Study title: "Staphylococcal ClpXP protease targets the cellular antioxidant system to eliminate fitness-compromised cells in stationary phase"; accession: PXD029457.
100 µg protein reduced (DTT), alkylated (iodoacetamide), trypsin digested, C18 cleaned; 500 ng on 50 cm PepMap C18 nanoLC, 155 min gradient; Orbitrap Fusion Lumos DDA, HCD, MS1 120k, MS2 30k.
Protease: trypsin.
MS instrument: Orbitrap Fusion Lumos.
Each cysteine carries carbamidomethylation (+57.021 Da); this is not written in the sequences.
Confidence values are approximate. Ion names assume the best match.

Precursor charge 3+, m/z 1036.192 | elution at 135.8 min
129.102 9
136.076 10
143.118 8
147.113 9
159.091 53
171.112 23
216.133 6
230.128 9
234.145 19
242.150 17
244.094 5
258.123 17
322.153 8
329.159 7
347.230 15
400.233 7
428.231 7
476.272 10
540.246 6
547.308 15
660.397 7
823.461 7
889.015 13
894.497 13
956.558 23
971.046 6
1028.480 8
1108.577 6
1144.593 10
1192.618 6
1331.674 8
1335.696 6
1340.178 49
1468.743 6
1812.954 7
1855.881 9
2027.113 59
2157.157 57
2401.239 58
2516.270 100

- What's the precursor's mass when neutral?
  The neutral mass is 3105.554 Da, from (m/z − 1.00728) × 3.

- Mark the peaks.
  147.113 [y1 +K], 234.145 [y2 +S], 347.230 [y3 +L], 476.272 [y4 +E], 547.308 [y5 +A], 660.397 [y6 +L], 823.461 [y7 +Y], 894.497 [y8 +A], 889.015 [y16^2], 2027.113 [y18 +SY], 2401.239 [y21 +NEM], 2516.270 [y22 +D], 1340.178 [y23^2 +Y], 1468.743 [y25^2 +AW], 171.112 [b2 +VA], 242.150 [b3 +A], 428.231 [b4 +W], 129.102 [y1-18], 216.133 [y2-18], 230.128 [y4-17^2], 1192.618 [y21-17^2], 1331.674 [y23-17^2], 143.118 [a2], 400.233 [a4], 244.094 [int NE], 258.123 [int AW], 329.159 [int AAW], 136.076 [imm(Y)], 159.091 [imm(W)]

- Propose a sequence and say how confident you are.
  VAAWYDNEMSYTAQLVRTLAYLAELSK
Probability correct: 99%